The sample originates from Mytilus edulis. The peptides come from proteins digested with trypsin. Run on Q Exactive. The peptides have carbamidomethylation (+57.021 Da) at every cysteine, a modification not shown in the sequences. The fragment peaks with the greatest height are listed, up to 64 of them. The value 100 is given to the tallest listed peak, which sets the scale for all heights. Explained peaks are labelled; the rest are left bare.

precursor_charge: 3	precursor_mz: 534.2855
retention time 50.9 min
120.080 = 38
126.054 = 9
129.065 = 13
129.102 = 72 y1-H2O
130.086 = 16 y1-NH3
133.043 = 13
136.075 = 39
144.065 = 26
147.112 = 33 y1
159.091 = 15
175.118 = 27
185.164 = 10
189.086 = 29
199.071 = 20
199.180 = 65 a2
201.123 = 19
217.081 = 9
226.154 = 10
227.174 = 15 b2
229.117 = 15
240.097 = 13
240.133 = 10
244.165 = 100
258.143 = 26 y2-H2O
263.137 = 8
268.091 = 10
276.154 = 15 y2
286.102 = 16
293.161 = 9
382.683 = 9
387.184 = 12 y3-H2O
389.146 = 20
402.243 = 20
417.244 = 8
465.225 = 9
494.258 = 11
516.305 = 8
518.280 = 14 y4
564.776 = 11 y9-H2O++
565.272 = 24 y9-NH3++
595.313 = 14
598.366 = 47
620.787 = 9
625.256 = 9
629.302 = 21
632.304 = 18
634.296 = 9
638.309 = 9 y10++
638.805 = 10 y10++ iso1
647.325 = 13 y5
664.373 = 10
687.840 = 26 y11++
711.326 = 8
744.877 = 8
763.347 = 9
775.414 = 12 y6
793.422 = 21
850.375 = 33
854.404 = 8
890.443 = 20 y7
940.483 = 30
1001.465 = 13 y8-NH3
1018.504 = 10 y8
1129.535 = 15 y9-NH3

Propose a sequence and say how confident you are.
LIVEQQDKELEEK, probability 0.99

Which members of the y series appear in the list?
y1, y2, y4, y5, y6, y7, y8, y10 and y11.

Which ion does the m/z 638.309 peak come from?
That peak, m/z 638.309, is y10++: the last 10 residues (EQQDKELEEK), charge 2+.

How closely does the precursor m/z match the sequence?
The calculated m/z equals 534.2858; accordingly, the error equals -0.6 ppm.

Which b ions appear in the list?
b2.